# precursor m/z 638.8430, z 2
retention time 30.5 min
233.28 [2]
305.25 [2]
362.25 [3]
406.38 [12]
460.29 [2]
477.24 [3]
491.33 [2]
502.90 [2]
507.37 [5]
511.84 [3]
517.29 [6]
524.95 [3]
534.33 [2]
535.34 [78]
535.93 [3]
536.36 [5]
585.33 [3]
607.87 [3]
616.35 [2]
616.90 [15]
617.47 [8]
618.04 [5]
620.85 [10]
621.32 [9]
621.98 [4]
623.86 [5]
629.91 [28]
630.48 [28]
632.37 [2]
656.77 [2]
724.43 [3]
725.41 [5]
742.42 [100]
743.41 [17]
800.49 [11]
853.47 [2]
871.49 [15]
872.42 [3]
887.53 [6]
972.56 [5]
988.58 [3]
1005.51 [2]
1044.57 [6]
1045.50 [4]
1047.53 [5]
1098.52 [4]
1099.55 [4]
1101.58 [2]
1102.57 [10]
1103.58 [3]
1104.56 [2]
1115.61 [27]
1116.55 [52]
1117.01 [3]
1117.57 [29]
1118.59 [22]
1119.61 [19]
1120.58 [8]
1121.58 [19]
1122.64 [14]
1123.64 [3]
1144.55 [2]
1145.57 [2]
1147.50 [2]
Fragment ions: 406.38: b1+ | 460.29: y4-NH3+ | 477.24: y4+ | 507.37: a2+ | 517.29: b2-H2O+ | 535.34: b2+ | 629.91: parent-H2O++ | 632.37: b3+ | 724.43: y7-H2O+ | 725.41: y7-NH3+ | 742.42: y7+ | 743.41: y7+ 13C | 800.49: b5+ | 853.47: y8-H2O+ | 871.49: y8+ | 872.42: y8+ 13C | 887.53: b6+ | 988.58: b7+ | 1102.57: b8+ | 1103.58: b8+ 13C
Potential peptides:
* (+304.21)-TEPPASTNR [0.99]
Modified residues: a TMTpro tag on the N-terminus | Formula: C47[13C]7H90N14[15N]2O19 | Monoisotopic mass: 1275.6744 Da | Intensity explained: 47% | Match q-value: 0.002 | Precursor neutral mass: 1275.671 Da | Order not shown by the fragments: P4-A5

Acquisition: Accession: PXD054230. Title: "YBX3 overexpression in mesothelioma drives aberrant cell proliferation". Source species: Homo sapiens. Sample conditions: material: cultured cells; extract: OOPS interface (RNA-bound proteins); mixed conditions: mesothelioma patient-derived cell lines 7T, 8T, 13T and healthy primary control cells. The proteins had been digested by trypsin. Spectra from Orbitrap Fusion Lumos, fragmentation method CID. The fragment scans are low resolution (about ±0.5 m/z).